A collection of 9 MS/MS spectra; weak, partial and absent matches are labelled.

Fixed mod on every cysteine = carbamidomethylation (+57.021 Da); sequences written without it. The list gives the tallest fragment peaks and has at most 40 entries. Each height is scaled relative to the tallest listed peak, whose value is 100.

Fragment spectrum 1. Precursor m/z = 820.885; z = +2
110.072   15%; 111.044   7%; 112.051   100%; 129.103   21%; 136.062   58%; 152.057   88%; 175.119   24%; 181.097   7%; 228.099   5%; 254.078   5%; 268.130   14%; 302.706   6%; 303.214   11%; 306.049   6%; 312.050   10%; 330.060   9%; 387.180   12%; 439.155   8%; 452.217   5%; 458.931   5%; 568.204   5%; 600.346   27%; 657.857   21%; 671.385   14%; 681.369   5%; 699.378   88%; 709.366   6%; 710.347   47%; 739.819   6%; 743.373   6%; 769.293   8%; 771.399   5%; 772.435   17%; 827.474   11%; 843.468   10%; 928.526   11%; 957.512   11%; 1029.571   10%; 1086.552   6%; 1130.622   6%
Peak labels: 699.38 y7, 175.12 y1, 657.86 y13++, 928.53 y9, 827.47 y8, 1029.57 y10, 1130.62 y11, 228.10 b3-H3PO4, 681.37 y7-H2O, 771.40 precursor-H3PO4++
Rank 1: SGT[+79.9663]PSTTTKPAGPTTR isolated at M+1
Reliability: 65%
Alternative assignments: S[+79.9663]GTPSTTTKPAGPTTR isolated at M+1 25%
These differ only in where the modification sits.

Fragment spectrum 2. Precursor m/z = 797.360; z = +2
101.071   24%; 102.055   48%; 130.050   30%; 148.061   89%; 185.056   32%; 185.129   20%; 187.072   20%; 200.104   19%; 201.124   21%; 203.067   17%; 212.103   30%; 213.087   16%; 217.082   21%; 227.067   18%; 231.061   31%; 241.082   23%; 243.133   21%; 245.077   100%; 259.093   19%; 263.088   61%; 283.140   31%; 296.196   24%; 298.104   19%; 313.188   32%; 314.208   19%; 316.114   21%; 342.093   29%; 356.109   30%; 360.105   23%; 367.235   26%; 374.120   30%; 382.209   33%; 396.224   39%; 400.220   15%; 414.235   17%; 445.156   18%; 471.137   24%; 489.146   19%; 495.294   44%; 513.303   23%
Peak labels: none made
Rank 1: none found

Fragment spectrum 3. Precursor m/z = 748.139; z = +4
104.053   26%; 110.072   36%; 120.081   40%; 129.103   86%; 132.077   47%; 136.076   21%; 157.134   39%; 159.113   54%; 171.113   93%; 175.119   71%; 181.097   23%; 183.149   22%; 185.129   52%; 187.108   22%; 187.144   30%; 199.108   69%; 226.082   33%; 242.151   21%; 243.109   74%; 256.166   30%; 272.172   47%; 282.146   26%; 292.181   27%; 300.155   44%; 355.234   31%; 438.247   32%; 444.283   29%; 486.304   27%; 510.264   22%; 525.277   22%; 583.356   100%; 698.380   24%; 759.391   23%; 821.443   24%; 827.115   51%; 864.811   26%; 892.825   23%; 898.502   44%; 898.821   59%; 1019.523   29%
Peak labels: 583.36 y5, 171.11 a2, 175.12 y1, 199.11 b2, 300.16 b3, 292.18 y5++, 486.30 y4, 282.15 b3-H2O, 181.10 b2-H2O, 759.39 y20+++
Rank 1: TPTISLTRPTETSRPVTAT[+79.9663]SQTPPLTR
Reliability: 35%

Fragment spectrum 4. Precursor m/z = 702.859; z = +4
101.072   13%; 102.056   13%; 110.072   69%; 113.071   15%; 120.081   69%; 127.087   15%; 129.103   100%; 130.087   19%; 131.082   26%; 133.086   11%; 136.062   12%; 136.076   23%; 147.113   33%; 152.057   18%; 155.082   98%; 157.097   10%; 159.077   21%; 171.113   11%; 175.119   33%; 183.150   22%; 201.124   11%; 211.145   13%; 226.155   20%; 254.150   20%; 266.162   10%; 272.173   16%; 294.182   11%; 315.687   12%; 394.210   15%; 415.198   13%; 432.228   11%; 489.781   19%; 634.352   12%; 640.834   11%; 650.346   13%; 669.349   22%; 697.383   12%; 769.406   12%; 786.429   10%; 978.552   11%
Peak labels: 129.10 y1-H2O, 120.08 imm(F), 110.07 imm(H), 147.11 y1, 131.08 a2, 159.08 b2, 254.15 int PGV, 130.09 y1-NH3, 394.21 b5-H2O, 294.18 y2, 786.43 y7-H3PO4
Rank 1: GTPGVGTTIRPTSGSSLGSPLAHKS[+79.9663]SFK isolated at M+1
Reliability: 20%
Alternative assignments: GTPGVGTTIRPTSGSSLGSPLAHKSS[+79.9663]FK isolated at M+1 10%; GTPGVGTTIRPTSGSSLGS[+79.9663]PLAHKSSFK isolated at M+1 10%
These differ only in where the modification sits.

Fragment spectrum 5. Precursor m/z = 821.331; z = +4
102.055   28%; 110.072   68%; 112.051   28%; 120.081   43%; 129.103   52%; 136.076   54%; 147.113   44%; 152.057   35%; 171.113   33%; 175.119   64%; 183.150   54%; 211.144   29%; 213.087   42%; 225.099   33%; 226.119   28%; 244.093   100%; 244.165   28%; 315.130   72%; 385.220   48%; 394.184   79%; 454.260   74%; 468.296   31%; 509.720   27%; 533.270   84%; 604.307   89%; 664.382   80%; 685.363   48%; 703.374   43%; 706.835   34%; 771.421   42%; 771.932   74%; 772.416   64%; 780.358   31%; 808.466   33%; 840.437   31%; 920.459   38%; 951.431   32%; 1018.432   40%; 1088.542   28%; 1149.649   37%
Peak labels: 604.31 y6, 533.27 y5, 664.38 b6-H3PO4, 110.07 imm(H), 175.12 y1, 136.08 imm(Y), 385.22 b3, 685.36 y7-H2O, 120.08 imm(F), 703.37 y7, 706.84 y14-H3PO4++, 840.44 y8, 102.06 imm(E)
Rank 1: VERPVT[+79.9663]PES[+79.9663]EPDEFS[+79.9663]GPGEYHVAPSSSR
Reliability: 85%

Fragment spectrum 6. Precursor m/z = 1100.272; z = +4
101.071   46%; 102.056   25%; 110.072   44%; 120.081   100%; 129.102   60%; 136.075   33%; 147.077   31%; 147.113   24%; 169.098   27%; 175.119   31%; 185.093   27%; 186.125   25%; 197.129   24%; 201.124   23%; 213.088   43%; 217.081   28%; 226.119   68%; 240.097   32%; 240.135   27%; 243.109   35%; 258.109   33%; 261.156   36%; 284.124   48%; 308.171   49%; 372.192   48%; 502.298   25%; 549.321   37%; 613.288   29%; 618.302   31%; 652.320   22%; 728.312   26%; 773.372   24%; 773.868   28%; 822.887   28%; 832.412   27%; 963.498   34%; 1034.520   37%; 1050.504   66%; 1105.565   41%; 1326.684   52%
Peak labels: 120.08 imm(F), 129.10 y1-H2O, 1326.68 y11, 308.17 b3, 284.12 int PDA, 101.07 imm(Q), 110.07 imm(H), 1105.57 b11, 549.32 b5, 1034.52 b10, 261.16 y2, 963.50 b9, 258.11 int ADA, 613.29 int PDASLE, 773.87 b15-H3PO4++ isotope, 102.06 imm(E), 502.30 y4, 147.11 y1, 773.37 b15-H3PO4++, 652.32 b13-H3PO4++
Rank 1: LGHLQLDADAAS[+79.9663]EQNVLPDASLEDTTPSTPQFSHLDQLNK isolated at M+2
Reliability: 80%

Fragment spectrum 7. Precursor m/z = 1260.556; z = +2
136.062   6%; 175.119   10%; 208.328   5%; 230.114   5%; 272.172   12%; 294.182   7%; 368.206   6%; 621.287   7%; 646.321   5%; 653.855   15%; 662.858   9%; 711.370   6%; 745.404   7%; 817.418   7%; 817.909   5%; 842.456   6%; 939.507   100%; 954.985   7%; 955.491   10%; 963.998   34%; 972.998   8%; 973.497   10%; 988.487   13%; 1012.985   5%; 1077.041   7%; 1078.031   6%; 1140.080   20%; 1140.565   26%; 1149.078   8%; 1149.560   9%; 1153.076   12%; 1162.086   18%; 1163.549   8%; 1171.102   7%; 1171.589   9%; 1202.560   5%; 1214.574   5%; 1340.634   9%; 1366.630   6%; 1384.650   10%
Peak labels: 939.51 y9, 964.00 y18-H3PO4++, 653.86 y12-H3PO4++, 175.12 y1, 817.42 y15-H3PO4++, 621.29 int PPVPDD, 294.18 int PPV, 745.40 y7, 1077.04 y20-H3PO4++, 711.37 y13-H3PO4++, 842.46 y8, 1012.99 y18++
Rank 1: TS[+79.9663]PEPPVPDDQRT[+79.9663]PPPPTFAGR isolated at M+1
Reliability: 75%
Alternative assignments: T[+79.9663]SPEPPVPDDQRT[+79.9663]PPPPTFAGR isolated at M+1 10%
These differ only in where the modification sits.

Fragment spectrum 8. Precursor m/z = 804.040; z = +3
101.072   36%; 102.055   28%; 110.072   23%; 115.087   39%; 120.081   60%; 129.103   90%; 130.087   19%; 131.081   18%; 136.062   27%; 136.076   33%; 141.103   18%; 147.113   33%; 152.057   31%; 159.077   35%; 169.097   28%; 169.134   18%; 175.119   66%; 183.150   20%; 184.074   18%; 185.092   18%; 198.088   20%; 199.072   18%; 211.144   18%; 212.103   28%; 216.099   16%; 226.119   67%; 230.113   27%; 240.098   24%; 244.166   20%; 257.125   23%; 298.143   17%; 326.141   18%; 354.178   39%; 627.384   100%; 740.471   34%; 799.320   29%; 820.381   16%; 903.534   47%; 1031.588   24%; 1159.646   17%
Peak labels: 627.38 y5, 175.12 y1, 903.53 y7, 354.18 int QPQ, 101.07 imm(Q), 159.08 b2, 740.47 y6, 136.08 imm(Y), 799.32 b9-H3PO4, 212.10 b3-H2O, 102.06 imm(E), 230.11 b3, 1031.59 y8, 131.08 a2, 1159.65 y9
Rank 1: SAAAS[+79.9663]EDGQPQQQQYLPLIER isolated at M+1
Reliability: 85%

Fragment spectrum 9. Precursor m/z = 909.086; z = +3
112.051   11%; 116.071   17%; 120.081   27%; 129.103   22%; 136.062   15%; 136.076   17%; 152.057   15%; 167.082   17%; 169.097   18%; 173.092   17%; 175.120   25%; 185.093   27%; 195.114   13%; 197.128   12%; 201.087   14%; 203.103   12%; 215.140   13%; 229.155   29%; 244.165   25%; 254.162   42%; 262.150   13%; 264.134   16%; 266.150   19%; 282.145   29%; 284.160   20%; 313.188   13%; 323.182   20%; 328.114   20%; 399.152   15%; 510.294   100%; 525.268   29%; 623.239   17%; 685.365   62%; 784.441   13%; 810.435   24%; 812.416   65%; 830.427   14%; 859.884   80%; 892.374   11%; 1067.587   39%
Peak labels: 685.37 y7, 1067.59 y11, 282.15 int PPS, 120.08 imm(F), 175.12 y1, 284.16 int PSV, 266.15 int PSV-H2O, 173.09 a2, 264.13 int PPS-H2O, 201.09 b2, 262.15 y2, 784.44 y8
Rank 1: EAFQT[+79.9663]ADGASM[+15.9949]PPSVAPSVVPSAAPSR isolated at M+2
Reliability: 25%
Alternative assignments: EAFQTADGAS[+79.9663]M[+15.9949]PPSVAPSVVPSAAPSR isolated at M+2 20%; EAFQTADGASM[+15.9949]PPS[+79.9663]VAPSVVPSAAPSR isolated at M+2 15%
These differ only in where the modification sits.

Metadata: This one is from Neurospora crassa. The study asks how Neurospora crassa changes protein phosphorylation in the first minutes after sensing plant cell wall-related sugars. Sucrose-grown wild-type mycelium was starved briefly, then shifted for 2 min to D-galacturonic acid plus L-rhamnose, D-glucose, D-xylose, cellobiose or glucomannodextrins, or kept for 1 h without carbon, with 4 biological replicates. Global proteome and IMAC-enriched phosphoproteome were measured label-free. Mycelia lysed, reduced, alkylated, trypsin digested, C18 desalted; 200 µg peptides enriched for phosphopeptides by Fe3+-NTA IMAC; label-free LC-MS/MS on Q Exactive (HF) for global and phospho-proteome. Digestion protease: trypsin.